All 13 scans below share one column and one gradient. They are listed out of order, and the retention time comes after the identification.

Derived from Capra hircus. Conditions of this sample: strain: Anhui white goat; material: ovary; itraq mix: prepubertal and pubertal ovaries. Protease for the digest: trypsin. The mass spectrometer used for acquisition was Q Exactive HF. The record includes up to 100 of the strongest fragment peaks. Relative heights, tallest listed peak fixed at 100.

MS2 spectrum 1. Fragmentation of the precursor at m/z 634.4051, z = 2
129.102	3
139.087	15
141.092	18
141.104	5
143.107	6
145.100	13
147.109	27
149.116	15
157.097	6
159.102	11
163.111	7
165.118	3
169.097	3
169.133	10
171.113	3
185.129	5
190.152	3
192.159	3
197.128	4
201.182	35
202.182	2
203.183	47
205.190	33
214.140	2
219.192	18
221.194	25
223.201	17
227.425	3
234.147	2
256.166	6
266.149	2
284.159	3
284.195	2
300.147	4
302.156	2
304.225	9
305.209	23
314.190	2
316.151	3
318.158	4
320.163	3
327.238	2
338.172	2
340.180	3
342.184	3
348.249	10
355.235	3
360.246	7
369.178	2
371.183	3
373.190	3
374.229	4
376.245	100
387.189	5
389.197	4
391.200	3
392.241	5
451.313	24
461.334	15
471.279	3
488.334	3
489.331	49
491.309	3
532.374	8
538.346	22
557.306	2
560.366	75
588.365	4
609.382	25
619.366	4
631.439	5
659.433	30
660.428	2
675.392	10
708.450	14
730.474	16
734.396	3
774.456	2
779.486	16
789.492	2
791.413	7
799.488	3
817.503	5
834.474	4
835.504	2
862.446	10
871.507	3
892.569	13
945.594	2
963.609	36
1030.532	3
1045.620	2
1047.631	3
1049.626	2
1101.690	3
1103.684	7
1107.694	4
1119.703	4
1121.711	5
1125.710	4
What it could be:
  [iTRAQ8plex]-ALAVASK[iTRAQ8plex]	probable
Labelled peaks: y1 = 451.313 | y2 = 538.346 | y3 = 609.382 | y4 = 708.450 | y5 = 779.486 | y6 = 892.569 | b1 = 376.245 | b2 = 489.331 | b3 = 560.366 | b4 = 659.433 | b5 = 730.474 | b6 = 817.503 | b6-H2O = 799.488 | a1 = 348.249 | a2 = 461.334 | a3 = 532.374 | a4 = 631.439 | internal AV = 171.113 | internal LAV = 284.195 | cleaved tag = 305.209
Retention time: 32.0 min

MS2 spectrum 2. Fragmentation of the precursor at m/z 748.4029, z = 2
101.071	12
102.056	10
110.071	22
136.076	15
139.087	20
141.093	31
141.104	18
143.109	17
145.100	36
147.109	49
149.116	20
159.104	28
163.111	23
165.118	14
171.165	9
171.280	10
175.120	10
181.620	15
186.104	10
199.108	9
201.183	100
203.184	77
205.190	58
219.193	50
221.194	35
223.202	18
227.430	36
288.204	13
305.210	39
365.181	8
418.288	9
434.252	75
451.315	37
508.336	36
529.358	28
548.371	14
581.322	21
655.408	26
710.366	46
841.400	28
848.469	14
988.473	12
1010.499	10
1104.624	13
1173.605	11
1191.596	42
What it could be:
  [iTRAQ8plex]-EFEMFGK[iTRAQ8plex]	secure
Labelled peaks: y1 = 451.315 | y2 = 508.336 | y3 = 655.408 | b1 = 434.252 | b2 = 581.322 | b3 = 710.366 | b4 = 841.400 | b5 = 988.473 | immonium E = 102.056 | cleaved tag = 305.210
Retention time: 43.5 min

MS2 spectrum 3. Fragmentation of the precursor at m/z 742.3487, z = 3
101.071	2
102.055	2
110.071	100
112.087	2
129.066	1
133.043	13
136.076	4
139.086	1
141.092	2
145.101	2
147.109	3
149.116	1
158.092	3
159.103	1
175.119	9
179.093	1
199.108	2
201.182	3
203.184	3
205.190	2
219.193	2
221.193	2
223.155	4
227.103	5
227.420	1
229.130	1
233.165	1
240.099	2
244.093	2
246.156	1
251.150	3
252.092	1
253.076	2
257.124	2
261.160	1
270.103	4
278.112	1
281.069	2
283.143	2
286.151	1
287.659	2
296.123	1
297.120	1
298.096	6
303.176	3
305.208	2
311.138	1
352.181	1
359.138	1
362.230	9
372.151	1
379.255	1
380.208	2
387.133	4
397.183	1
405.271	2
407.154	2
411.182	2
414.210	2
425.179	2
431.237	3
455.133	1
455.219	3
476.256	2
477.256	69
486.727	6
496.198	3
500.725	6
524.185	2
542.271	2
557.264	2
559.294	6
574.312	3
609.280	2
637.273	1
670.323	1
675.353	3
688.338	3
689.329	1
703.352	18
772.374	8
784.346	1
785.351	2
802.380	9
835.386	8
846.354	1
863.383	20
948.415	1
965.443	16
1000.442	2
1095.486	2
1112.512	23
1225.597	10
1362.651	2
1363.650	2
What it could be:
  [iTRAQ8plex]-GDPEC[Carbamidomethyl]HLFYNEQQGAR	secure
Labelled peaks: y1 = 175.119 | y2 = 246.156 | y3 = 303.176 | y4 = 431.237 | y5 = 559.294 | y6 = 688.338 | y7 = 802.380 | y8 = 965.443 | y9 = 1112.512 | y10 = 1225.597 | y11 = 1362.651 | b1 = 362.230 | b2 = 477.256 | b3 = 574.312 | b4 = 703.352 | b5 = 863.383 | b6 = 1000.442 | b6++ = 500.725 | b7++ = 557.264 | y1-NH3 = 158.092 | y2-NH3 = 229.130 | y3-NH3 = 286.151 | y4-NH3 = 414.210 | y5-NH3 = 542.271 | y6-H2O = 670.323 | y7-NH3 = 785.351 | y8-NH3 = 948.415 | y9-NH3 = 1095.486 | a5 = 835.386 | internal GA = 129.066 | internal PE-CO = 199.108 | internal HL-CO = 223.155 | internal PE = 227.103 | internal LF-CO = 233.165 | internal NE = 244.093 | internal HL = 251.150 | internal QQ = 257.124 | internal LF = 261.160 | internal C[Carbamidomethyl]H-CO = 270.103 | internal YN = 278.112 | internal FY-CO = 283.143 | internal C[Carbamidomethyl]H = 298.096 | internal FY = 311.138 | internal NEQ = 372.151 | internal PEC[Carbamidomethyl] = 387.133 | internal YNE = 407.154 | internal C[Carbamidomethyl]HL = 411.182 | internal FYN = 425.179 | internal PEC[Carbamidomethyl]HL = 637.273 | internal PEC[Carbamidomethyl]HLF = 784.346 | immonium Q = 101.071 | immonium E = 102.055 | immonium H = 110.071 | immonium R-NH3 = 112.087 | immonium C(cam) = 133.043 | immonium Y = 136.076 | y11 13C = 1363.650
Retention time: 32.5 min

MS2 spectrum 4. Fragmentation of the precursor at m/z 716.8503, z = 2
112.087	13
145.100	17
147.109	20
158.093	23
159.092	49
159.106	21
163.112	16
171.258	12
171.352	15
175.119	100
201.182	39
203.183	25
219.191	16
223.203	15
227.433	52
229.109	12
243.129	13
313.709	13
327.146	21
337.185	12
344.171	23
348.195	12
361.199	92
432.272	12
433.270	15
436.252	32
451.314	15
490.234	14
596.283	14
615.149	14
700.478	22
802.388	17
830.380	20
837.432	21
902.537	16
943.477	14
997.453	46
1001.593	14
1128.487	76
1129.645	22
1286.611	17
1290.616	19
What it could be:
  [iTRAQ8plex]-MC[Carbamidomethyl]SFLEWR	secure
Labelled peaks: y1 = 175.119 | y2 = 361.199 | y3 = 490.234 | y6 = 837.432 | y7 = 997.453 | b1 = 436.252 | b2 = 596.283 | b4 = 830.380 | b5 = 943.477 | y1-NH3 = 158.093 | y2-NH3 = 344.171 | a4 = 802.388 | immonium R-NH3 = 112.087 | immonium W = 159.092
Retention time: 53.1 min

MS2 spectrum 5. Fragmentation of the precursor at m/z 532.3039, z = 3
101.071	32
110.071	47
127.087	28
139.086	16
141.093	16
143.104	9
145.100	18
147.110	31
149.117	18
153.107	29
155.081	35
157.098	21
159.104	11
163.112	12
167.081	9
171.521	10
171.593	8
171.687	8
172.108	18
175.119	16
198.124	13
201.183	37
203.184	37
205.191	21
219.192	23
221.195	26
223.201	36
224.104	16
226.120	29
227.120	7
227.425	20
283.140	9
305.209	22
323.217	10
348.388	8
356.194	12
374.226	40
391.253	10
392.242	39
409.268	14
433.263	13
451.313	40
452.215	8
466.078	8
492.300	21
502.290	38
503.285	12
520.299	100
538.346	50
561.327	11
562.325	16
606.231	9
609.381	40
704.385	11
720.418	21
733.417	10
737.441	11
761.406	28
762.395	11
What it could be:
  [iTRAQ8plex]-SQPSGPQASK[iTRAQ8plex]	secure
Labelled peaks: y1 = 451.313 | y2 = 538.346 | y3 = 609.381 | y4 = 737.441 | b1 = 392.242 | b2 = 520.299 | b4 = 704.385 | b5 = 761.406 | y4-NH3 = 720.418 | b2-H2O = 502.290 | a2 = 492.300 | internal GPQ = 283.140 | immonium Q = 101.071 | cleaved tag = 305.209
Retention time: 20.1 min

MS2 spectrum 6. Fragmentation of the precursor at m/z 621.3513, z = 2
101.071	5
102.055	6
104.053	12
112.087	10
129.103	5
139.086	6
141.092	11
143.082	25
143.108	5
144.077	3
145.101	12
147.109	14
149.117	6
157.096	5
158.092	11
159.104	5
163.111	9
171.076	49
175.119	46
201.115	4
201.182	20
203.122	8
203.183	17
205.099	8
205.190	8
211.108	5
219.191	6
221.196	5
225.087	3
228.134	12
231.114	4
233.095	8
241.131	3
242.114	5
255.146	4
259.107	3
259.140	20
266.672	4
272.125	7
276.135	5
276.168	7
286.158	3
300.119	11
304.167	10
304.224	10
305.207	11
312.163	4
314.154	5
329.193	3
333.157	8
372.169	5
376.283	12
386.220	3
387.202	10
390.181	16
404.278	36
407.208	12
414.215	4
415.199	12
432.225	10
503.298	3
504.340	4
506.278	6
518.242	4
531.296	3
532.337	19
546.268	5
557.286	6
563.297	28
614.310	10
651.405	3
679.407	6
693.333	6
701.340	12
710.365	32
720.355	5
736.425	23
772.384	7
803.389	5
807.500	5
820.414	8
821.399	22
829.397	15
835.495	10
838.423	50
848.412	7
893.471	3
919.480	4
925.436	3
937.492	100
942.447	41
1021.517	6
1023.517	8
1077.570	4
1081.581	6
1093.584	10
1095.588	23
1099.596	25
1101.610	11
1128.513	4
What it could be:
  [iTRAQ8plex]-VQFGVMTR	secure
Labelled peaks: y1 = 175.119 | y2 = 276.168 | y3 = 407.208 | y4 = 506.278 | y5 = 563.297 | y6 = 710.365 | y7 = 838.423 | b1 = 404.278 | b2 = 532.337 | b3 = 679.407 | b4 = 736.425 | b5 = 835.495 | y1-NH3 = 158.092 | y2-NH3 = 259.140 | y3-NH3 = 390.181 | y5-NH3 = 546.268 | y6-NH3 = 693.333 | y7-H2O = 820.414 | y7-NH3 = 821.399 | a1 = 376.283 | a2 = 504.340 | a3 = 651.405 | a5 = 807.500 | internal FGV = 304.167 | internal QFG = 333.157 | internal QFGV = 432.225 | immonium Q = 101.071 | immonium M = 104.053 | immonium R-NH3 = 112.087
Retention time: 38.7 min

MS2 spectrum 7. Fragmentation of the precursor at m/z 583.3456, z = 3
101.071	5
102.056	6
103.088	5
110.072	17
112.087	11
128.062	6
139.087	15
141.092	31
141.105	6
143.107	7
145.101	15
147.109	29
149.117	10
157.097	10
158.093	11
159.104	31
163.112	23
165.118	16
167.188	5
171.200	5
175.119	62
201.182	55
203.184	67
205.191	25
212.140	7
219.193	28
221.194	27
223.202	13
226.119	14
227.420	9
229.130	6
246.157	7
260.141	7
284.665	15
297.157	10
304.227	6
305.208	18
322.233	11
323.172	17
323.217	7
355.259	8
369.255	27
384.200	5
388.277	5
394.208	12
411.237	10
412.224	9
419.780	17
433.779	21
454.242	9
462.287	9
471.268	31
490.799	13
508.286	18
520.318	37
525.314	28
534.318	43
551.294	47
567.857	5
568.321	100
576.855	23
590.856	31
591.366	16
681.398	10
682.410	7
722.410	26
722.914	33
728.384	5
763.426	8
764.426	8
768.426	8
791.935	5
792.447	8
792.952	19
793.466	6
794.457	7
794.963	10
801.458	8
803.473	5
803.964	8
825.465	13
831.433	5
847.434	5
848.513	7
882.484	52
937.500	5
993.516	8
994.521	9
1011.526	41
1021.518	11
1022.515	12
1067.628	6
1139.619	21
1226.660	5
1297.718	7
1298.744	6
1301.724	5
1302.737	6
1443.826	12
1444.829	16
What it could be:
  [iTRAQ8plex]-K[iTRAQ8plex]EGGSLPPQAR	secure
Labelled peaks: y1 = 175.119 | y2 = 246.157 | y4 = 471.268 | y5 = 568.321 | y5++ = 284.665 | y6 = 681.398 | y7 = 768.426 | y8 = 825.465 | y9 = 882.484 | y10 = 1011.526 | b1++ = 369.255 | b2++ = 433.779 | b3++ = 462.287 | b4++ = 490.799 | b5 = 1067.628 | b5++ = 534.318 | b6++ = 590.856 | y1-NH3 = 158.093 | y2-NH3 = 229.130 | y4-NH3 = 454.242 | y5-NH3 = 551.294 | y10-H2O = 993.516 | b5-H2O++ = 525.314 | internal PQA = 297.157 | internal PPQ = 323.172 | internal PPQA = 394.208 | immonium Q = 101.071 | immonium E = 102.056 | immonium R-NH3 = 112.087 | y10-H2O 13C = 994.521
Retention time: 23.7 min

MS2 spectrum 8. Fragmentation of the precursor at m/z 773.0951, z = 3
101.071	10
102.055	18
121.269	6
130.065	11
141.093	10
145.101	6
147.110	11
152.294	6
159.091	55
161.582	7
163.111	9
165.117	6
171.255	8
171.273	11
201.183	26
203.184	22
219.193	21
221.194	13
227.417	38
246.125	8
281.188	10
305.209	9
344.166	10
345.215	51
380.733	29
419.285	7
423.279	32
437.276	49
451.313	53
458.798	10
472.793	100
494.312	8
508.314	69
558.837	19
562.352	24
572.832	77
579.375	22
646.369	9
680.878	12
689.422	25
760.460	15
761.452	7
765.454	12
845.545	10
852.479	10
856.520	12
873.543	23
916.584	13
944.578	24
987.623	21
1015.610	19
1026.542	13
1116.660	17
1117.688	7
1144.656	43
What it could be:
  [iTRAQ8plex]-RLDALAAEFSSSWQK[iTRAQ8plex]	secure
Labelled peaks: y1 = 451.313 | y2 = 579.375 | y3 = 765.454 | y4 = 852.479 | y6 = 1026.542 | b3 = 689.422 | b3++ = 345.215 | b4 = 760.460 | b4++ = 380.733 | b5 = 873.543 | b5++ = 437.276 | b6 = 944.578 | b6++ = 472.793 | b7 = 1015.610 | b7++ = 508.314 | b8 = 1144.656 | b8++ = 572.832 | b9++ = 646.369 | y2-NH3 = 562.352 | b5-NH3 = 856.520 | b10-H2O++ = 680.878 | a5 = 845.545 | a6 = 916.584 | a7 = 987.623 | a8 = 1116.660 | immonium Q = 101.071 | immonium E = 102.055 | immonium W = 159.091 | cleaved tag = 305.209
Retention time: 51.5 min

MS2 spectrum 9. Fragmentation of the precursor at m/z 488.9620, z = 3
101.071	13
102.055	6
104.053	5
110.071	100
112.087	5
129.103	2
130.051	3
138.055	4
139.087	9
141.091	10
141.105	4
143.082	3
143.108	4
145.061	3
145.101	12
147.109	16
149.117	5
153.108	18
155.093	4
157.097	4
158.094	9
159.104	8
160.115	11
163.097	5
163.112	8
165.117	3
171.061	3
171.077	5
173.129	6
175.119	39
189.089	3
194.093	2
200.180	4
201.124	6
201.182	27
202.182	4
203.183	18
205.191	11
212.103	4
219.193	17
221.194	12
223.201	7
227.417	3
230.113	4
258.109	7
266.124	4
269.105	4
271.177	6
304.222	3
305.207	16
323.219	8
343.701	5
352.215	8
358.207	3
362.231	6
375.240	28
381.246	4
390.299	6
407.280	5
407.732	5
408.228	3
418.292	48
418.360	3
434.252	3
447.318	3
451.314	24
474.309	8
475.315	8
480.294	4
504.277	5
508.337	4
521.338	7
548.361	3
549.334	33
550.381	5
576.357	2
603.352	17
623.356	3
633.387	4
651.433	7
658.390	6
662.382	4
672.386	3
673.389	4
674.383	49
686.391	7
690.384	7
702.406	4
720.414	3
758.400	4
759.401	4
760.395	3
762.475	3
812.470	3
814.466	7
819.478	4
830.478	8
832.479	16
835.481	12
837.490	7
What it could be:
  [iTRAQ8plex]-IMHQTVK[iTRAQ8plex]	secure
Labelled peaks: y1 = 451.314 | y2 = 550.381 | y3 = 651.433 | b1 = 418.292 | b2 = 549.334 | b3 = 686.391 | b3++ = 343.701 | b4 = 814.466 | b4++ = 407.732 | y4-NH3 = 762.475 | y4-H2O++ = 381.246 | a1 = 390.299 | a2 = 521.338 | a3 = 658.390 | immonium Q = 101.071 | immonium M = 104.053 | immonium H = 110.071
Retention time: 26.8 min

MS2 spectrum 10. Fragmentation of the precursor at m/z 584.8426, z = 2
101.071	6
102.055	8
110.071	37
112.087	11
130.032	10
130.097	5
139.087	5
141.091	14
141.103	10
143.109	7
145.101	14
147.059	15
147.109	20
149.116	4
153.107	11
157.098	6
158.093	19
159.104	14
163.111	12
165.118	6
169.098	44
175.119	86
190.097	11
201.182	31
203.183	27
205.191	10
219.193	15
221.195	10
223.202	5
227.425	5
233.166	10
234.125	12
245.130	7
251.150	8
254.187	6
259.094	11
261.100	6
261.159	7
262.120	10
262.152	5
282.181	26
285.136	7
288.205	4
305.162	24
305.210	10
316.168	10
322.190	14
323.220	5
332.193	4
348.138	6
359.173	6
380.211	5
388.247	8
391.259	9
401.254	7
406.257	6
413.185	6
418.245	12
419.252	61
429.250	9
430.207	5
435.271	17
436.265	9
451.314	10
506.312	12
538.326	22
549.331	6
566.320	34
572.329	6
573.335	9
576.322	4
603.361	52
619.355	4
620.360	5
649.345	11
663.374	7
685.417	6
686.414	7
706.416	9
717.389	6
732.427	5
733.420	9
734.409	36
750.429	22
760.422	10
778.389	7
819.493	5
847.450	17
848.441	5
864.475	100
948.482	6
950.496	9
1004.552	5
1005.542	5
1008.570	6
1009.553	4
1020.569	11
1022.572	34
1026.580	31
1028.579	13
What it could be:
  [iTRAQ8plex]-NFPAIFR	secure
Labelled peaks: y1 = 175.119 | y2 = 322.190 | y3 = 435.271 | y4 = 506.312 | y5 = 603.361 | y6 = 750.429 | b1 = 419.252 | b2 = 566.320 | b3 = 663.374 | b4 = 734.409 | y1-NH3 = 158.093 | y2-NH3 = 305.162 | y3-NH3 = 418.245 | b4-NH3 = 717.389 | a1 = 391.259 | a2 = 538.326 | a4 = 706.416 | p-NH3++ = 576.322 | internal PAI = 282.181 | internal FPA = 316.168 | internal FPAI = 429.250 | immonium R-NH3 = 112.087 | cleaved tag = 305.210
Retention time: 46.1 min

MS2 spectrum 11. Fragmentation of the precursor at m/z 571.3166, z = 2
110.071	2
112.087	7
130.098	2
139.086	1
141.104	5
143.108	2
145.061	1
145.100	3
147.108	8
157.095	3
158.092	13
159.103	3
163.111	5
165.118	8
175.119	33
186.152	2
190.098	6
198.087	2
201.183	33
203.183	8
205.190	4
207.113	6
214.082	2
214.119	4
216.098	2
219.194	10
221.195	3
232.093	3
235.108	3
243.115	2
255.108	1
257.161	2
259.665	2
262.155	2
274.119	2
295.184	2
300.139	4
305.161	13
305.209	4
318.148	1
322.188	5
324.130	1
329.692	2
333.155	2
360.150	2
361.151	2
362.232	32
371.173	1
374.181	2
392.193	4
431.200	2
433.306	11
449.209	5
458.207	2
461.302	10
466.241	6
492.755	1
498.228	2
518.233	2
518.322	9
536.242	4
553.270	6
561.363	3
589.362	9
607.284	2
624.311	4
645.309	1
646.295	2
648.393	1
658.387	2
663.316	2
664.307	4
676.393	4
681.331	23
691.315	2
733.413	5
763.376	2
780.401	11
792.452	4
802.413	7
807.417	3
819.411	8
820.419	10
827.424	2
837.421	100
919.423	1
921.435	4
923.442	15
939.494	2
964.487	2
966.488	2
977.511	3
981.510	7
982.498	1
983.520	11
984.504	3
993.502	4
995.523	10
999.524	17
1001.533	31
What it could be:
  [iTRAQ8plex]-GVGASGSFR	secure
Labelled peaks: y1 = 175.119 | y2 = 322.188 | y4 = 466.241 | y5 = 553.270 | y6 = 624.311 | y7 = 681.331 | y8 = 780.401 | b1 = 362.232 | b2 = 461.302 | b3 = 518.322 | b4 = 589.362 | b5 = 676.393 | b6 = 733.413 | y1-NH3 = 158.092 | y2-NH3 = 305.161 | y3-NH3 = 392.193 | y5-NH3 = 536.242 | y6-NH3 = 607.284 | y7-H2O = 663.316 | y7-NH3 = 664.307 | y8-NH3 = 763.376 | b5-H2O = 658.387 | a2 = 433.306 | a4 = 561.363 | internal GAS-H2O = 198.087 | internal SGS-H2O = 214.082 | internal GAS = 216.098 | internal SGS = 232.093 | immonium R-NH3 = 112.087
Retention time: 24.9 min

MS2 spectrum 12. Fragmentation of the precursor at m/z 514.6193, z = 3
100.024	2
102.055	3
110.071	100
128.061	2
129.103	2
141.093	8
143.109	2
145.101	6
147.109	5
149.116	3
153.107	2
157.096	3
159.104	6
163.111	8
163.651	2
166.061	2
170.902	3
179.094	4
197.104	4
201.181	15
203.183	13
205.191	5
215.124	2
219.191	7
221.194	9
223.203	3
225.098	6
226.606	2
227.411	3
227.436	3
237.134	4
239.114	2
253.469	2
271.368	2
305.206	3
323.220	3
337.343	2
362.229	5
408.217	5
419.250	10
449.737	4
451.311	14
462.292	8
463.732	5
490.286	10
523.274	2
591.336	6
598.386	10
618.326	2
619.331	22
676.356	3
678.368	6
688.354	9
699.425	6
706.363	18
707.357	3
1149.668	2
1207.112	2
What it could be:
  [iTRAQ8plex]-GGAESHTFK[iTRAQ8plex]	secure
Labelled peaks: y1 = 451.311 | y2 = 598.386 | y3 = 699.425 | b1 = 362.229 | b2 = 419.250 | b3 = 490.286 | b4 = 619.331 | b5 = 706.363 | b5-H2O = 688.354 | b7-H2O++ = 463.732 | a3 = 462.292 | a4 = 591.336 | a5 = 678.368 | immonium H = 110.071 | cleaved tag = 305.206
Retention time: 20.5 min

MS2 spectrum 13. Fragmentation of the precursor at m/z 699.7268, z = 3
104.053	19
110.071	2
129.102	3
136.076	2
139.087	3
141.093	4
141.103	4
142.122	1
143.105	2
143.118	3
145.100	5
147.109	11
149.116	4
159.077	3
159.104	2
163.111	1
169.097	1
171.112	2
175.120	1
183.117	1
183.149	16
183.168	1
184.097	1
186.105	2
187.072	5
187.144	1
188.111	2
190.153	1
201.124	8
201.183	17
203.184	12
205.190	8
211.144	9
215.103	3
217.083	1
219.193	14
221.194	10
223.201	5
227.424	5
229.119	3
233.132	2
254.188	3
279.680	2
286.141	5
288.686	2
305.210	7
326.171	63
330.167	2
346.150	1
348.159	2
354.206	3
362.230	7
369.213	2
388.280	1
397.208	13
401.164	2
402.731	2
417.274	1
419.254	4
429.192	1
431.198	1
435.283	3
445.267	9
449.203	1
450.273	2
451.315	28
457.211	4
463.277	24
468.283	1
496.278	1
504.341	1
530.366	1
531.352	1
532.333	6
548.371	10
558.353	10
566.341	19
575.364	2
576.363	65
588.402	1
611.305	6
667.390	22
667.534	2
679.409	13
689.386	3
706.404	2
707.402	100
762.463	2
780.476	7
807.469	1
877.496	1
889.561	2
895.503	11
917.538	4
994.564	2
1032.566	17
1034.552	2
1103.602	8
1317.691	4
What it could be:
  [iTRAQ8plex]-GTLMPLDAVDLTDK[iTRAQ8plex]	secure
Labelled peaks: y1 = 451.315 | y2 = 566.341 | y3 = 667.390 | y4 = 780.476 | y5 = 895.503 | y6 = 994.564 | b1 = 362.230 | b2 = 463.277 | b3 = 576.363 | b4 = 707.402 | b6 = 917.538 | b7 = 1032.566 | b8 = 1103.602 | b10 = 1317.691 | y4-H2O = 762.463 | y5-H2O = 877.496 | b2-H2O = 445.267 | b3-H2O = 558.353 | b4-H2O = 689.386 | a2 = 435.283 | a3 = 548.371 | a4 = 679.409 | internal AV-CO = 143.118 | internal DA-CO = 159.077 | internal AV = 171.112 | internal PL-CO = 183.149 | internal DA = 187.072 | internal LD-CO = 201.124 | internal PL = 211.144 | internal VD = 215.103 | internal LD = 229.119 | internal PLD = 326.171 | internal PLDA = 397.208 | internal DAVD = 401.164 | internal MPLD = 457.211 | internal PLDAVD = 611.305 | immonium M = 104.053 | cleaved tag = 305.210
Retention time: 52.4 min